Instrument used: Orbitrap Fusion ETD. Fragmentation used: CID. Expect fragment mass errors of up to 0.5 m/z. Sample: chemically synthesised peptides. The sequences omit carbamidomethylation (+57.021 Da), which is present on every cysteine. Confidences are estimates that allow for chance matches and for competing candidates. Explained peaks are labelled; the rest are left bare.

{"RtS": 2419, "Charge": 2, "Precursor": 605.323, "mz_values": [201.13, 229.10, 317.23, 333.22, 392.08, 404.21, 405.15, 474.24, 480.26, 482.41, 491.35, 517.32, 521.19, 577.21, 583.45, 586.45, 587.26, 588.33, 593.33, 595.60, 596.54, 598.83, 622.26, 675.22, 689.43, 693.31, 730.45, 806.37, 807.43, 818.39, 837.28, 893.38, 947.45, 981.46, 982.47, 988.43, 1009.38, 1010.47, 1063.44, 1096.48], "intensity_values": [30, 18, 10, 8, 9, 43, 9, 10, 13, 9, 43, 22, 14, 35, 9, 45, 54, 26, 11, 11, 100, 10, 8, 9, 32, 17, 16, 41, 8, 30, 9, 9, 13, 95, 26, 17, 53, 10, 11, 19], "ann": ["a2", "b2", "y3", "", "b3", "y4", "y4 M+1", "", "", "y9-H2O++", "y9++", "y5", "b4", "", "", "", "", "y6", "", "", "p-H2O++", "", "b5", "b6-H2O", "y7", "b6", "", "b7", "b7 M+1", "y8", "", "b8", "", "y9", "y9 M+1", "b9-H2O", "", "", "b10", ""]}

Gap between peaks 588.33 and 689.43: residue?
Observed 101.10, residue mass 101.05, matched to threonine (T).

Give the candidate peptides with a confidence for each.
1. DIYETAISLGK (prob. 99%)